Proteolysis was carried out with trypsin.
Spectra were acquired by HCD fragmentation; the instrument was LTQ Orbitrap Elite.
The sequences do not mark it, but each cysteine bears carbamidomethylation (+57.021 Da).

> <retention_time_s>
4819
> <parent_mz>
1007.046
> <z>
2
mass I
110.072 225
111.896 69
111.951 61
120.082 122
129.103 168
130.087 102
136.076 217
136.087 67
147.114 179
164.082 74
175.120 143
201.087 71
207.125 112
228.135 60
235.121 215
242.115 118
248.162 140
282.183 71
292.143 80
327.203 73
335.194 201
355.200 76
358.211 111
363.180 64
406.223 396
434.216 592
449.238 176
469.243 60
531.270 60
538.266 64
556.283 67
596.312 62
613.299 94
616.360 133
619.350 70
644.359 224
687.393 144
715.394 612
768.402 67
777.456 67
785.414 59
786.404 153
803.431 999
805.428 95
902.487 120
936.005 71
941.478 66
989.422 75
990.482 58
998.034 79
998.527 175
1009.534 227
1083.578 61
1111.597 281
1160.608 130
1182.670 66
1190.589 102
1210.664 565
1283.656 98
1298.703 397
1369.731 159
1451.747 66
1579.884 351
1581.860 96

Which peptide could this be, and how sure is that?
AAGPHPLAPEGLVPSGLNSTK (high, 99%)

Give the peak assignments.
803.431: y_8; 715.394: b_8; 434.216: b_5; 1210.664: b_13; 1298.703: y_13; 406.223: a_5; 1579.884: y_16; 1111.597: b_12; 110.072: immonium H; 644.359: b_7; 235.121: internal-PH; 335.194: y_3; 147.114: y_1; 449.238: y_4; 998.527: prec-NH3++; 129.103: y_1-H2O; 1369.731: y_14; 786.404: y_8-NH3; 687.393: a_8; 248.162: y_2; 616.360: a_7; 902.487: y_9; 242.115: internal-PSG; 207.125: internal-PH-CO; 130.087: y_1-NH3; 292.143: internal-GPH; 998.034: prec-H2O++; 355.200: internal-PSGL; 936.005: y_19++; 282.183: internal-PLA; 619.350: y_6; 1182.670: a_13; 941.478: b_10; 363.180: internal-AGPH; 469.243: internal-PSGLN; 531.270: b_6; 228.135: internal-LN; 785.414: y_8-H2O

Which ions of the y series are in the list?
y1, y2, y3, y4, y6, y8, y9, y13, y14, y16 and y19.

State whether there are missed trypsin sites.
Zero missed sites.